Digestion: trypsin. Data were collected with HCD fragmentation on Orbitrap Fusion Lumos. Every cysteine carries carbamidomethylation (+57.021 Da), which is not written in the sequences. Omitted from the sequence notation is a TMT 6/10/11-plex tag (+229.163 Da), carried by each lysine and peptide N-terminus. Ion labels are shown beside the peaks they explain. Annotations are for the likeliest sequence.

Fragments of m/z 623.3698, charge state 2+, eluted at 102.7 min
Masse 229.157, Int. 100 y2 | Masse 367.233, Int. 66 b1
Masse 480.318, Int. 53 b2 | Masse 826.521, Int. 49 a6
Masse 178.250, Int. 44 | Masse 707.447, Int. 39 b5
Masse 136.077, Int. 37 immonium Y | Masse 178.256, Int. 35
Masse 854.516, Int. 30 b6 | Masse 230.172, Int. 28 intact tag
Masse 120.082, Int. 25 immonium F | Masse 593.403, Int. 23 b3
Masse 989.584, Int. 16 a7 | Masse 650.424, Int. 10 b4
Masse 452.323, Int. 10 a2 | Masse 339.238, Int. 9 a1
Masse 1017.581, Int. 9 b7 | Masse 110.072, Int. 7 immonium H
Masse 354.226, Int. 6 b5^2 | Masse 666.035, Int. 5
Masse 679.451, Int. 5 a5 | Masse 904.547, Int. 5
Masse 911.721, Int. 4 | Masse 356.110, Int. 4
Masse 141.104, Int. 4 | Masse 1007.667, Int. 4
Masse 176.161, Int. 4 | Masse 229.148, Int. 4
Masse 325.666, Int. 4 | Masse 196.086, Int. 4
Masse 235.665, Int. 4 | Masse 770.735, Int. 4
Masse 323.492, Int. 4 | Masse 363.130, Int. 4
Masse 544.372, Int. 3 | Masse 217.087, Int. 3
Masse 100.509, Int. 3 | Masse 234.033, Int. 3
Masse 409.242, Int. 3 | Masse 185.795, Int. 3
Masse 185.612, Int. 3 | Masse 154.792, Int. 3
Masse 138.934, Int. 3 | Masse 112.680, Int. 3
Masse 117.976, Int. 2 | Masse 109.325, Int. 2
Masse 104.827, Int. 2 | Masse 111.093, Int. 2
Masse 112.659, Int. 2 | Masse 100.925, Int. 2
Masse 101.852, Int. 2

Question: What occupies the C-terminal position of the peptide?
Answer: L/I = leucine or isoleucine.

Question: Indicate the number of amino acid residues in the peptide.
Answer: It contains 9 residues.

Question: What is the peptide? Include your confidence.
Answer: HIIGGFYPL (confidence 0.99)